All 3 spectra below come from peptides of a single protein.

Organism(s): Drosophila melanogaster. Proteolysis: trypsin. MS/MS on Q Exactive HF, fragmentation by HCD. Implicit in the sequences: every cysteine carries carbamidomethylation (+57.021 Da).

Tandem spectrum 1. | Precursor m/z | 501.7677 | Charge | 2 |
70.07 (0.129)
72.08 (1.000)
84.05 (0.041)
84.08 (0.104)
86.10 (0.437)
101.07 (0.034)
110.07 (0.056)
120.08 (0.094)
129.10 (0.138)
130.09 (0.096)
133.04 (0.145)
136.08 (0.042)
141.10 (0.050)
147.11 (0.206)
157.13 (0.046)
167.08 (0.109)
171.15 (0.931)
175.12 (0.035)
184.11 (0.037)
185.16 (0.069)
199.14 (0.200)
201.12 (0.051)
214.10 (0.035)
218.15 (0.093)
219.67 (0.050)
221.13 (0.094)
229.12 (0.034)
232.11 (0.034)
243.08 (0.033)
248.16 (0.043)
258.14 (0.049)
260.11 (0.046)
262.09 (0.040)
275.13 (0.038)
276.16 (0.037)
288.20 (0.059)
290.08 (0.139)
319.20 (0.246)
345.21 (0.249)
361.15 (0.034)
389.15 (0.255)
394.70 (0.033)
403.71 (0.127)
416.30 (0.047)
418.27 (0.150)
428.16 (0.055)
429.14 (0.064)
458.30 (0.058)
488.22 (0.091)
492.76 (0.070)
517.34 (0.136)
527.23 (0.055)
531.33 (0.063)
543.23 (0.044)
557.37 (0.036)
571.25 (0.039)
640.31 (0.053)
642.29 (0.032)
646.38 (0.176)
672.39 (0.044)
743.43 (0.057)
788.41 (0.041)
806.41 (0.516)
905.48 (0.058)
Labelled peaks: y1 = 147.11 | y2 = 248.16 | y3 = 345.21 | y4 = 458.30 | y5 = 557.37 | y6 = 672.39 | y7 = 743.43 | b2 = 260.11 | y1-H2O = 129.10 | y1-NH3 = 130.09 | b2-NH3 = 243.08 | b4-H2O = 428.16 | b4-NH3 = 429.14 | b5-H2O = 527.23 | b6-H2O = 640.31 | a1 = 101.07 | a2 = 232.11 | prec-H2O^2+ = 492.76 | immonium P = 70.07 | immonium V = 72.08 | immonium Q-NH3 = 84.05 | immonium K-NH3 = 84.08 | immonium L/I = 86.10
Putative IDs:
  QMADVLPTK [0.99]

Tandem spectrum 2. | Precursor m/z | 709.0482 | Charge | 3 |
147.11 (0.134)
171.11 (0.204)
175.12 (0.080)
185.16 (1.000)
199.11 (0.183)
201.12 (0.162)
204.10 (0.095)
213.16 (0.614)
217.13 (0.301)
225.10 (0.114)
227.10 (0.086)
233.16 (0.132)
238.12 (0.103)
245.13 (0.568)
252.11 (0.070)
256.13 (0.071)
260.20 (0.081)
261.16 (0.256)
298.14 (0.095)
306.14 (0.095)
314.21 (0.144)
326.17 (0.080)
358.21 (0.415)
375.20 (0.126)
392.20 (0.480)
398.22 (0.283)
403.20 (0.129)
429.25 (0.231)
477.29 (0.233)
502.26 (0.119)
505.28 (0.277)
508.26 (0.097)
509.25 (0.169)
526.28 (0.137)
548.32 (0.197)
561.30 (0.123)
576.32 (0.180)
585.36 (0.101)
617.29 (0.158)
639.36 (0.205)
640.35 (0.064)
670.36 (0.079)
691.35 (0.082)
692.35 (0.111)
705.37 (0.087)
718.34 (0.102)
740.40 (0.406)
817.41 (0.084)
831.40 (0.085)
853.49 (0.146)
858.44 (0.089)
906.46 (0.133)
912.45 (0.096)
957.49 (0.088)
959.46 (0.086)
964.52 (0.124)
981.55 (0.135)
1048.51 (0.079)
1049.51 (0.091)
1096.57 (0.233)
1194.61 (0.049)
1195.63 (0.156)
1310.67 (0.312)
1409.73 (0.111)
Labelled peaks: y1 = 147.11 | y2 = 261.16 | y3 = 398.22 | y4 = 526.28 | y5 = 639.36 | y6 = 740.40 | y7 = 853.49 | y8 = 981.55 | y9 = 1096.57 | y10 = 1195.63 | y11 = 1310.67 | y12 = 1409.73 | y12^2+ = 705.37 | y16^2+ = 906.46 | b2 = 213.16 | b3 = 314.21 | y4-H2O = 508.26 | y4-NH3 = 509.25 | y8-NH3 = 964.52 | a2 = 185.16 | internal TP-CO = 171.11 | internal TP = 199.11 | internal VT = 201.12 | internal PTG-H2O = 238.12 | internal HN = 252.11 | internal PTG = 256.13 | internal TGF = 306.14 | internal PTGF = 403.20 | internal PTGFVD = 617.29
Putative IDs:
  LVTPTGFVDVDQLTLQHNK [0.99]

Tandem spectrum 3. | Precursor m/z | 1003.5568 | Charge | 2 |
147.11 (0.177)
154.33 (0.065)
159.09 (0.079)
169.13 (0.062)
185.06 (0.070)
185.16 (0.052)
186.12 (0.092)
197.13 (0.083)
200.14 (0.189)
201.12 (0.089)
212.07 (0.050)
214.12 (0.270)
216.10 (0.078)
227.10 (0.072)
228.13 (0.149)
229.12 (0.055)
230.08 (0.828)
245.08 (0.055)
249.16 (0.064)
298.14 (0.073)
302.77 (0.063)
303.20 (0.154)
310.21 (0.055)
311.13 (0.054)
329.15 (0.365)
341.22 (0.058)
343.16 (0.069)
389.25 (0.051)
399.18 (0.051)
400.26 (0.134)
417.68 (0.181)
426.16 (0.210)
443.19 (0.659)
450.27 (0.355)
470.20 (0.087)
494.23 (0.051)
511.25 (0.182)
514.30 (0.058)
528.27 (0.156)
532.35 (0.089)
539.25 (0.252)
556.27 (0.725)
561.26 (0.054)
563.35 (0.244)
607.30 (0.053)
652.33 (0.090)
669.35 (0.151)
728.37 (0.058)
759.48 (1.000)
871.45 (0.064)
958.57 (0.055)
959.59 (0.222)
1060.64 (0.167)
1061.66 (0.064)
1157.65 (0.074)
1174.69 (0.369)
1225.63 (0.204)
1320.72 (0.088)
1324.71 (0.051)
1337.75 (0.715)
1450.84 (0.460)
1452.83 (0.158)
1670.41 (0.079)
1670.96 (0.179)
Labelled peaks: y1 = 147.11 | y3 = 303.20 | y4 = 450.27 | y5 = 563.35 | y7 = 759.48 | y9 = 959.59 | y10 = 1060.64 | y11 = 1174.69 | y12 = 1337.75 | y13 = 1450.84 | b2 = 230.08 | b3 = 329.15 | b4 = 443.19 | b5 = 556.27 | b6 = 669.35 | y11-NH3 = 1157.65 | y12-NH3 = 1320.72 | b2-H2O = 212.07 | b3-H2O = 311.13 | b4-NH3 = 426.16 | b5-NH3 = 539.25 | b6-NH3 = 652.33 | a5 = 528.27 | internal PV-CO = 169.13 | internal NV-CO = 186.12 | internal PV = 197.13 | internal NI-CO = 200.14 | internal SL = 201.12 | internal NV = 214.12 | internal NT = 216.10 | internal NI = 228.13 | internal LPV = 310.21 | internal NII = 341.22 | internal PVIFG = 514.30
Putative IDs:
  DNVNIIYNTSLPVIFGVK [0.99]

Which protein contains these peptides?
Sulfide:quinone oxidoreductase, mitochondrial (Sqor, Q9VZF6).

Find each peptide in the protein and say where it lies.
QMADVLPTK (102-110), DNVNIIYNTSLPVIFGVK (225-242), LVTPTGFVDVDQLTLQHNK (312-330).

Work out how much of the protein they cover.
10%, that is 46 of 457 residues.